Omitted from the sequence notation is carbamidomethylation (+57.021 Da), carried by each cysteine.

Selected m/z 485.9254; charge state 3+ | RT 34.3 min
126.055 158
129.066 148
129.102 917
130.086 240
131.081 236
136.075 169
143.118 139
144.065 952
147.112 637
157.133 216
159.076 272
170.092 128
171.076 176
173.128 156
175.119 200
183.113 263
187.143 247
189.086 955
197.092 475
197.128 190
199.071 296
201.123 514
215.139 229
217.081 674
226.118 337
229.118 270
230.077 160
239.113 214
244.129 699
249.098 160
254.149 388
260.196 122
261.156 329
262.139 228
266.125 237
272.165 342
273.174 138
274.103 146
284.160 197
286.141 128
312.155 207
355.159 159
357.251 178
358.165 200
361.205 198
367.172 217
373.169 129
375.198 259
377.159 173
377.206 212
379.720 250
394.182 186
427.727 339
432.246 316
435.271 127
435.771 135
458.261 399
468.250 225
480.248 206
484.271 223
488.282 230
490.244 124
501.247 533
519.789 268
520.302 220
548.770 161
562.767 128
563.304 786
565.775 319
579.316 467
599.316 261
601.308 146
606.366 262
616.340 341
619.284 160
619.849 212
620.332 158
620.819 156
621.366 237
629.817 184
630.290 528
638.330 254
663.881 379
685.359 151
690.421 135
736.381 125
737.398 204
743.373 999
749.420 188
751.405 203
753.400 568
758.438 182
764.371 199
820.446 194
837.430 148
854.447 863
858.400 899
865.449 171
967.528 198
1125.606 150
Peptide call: QHQLEAGLFAVDK (99%)
PTMs: none
Elemental formula: C65H102N18O20
Calculated mass: 1454.7518 Da
Precursor mass error: +1.8 ppm
Intensity explained: 19%
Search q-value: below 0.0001
Source protein: Alpha-1,3-mannosyltransferase MNN1 (MNN1, P39106)
Protein positions: 521-533
Neutral mass: 1454.754 Da
Peak identities: [(129.102, "y(1)-H2O"), (244.129, "y(2)-H2O"), (147.112, "y(1)"), (579.316, "y(5)"), (432.246, "y(4)"), (130.086, "y(1)-NH3"), (266.125, "b(2)"), (262.139, "y(2)"), (480.248, "parent-NH3+++"), (764.371, "b(7)"), (361.205, "y(3)"), (820.446, "y(8)"), (749.420, "y(7)"), (394.182, "b(3)"), (377.159, "b(3)-NH3"), (249.098, "b(2)-NH3"), (619.284, "b(5)-NH3"), (490.244, "b(4)-NH3")]
Probably mixed in: DTISAITHQLNNK (3+), giving b(2) 217.081, y(2) 261.156, y(3) 375.198, y(4) 488.282, y(5) 616.340, y(6) 753.400, y(7) 854.447, y(8) 967.528, y(10) 1125.606

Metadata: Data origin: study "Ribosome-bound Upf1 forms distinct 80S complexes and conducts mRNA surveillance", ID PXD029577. The biological material was derived from Saccharomyces cerevisiae. Recorded for this sample: method: Orbitrap Fusion Lumos, C-terminal FLAG tag dataset. The digestion used trypsin.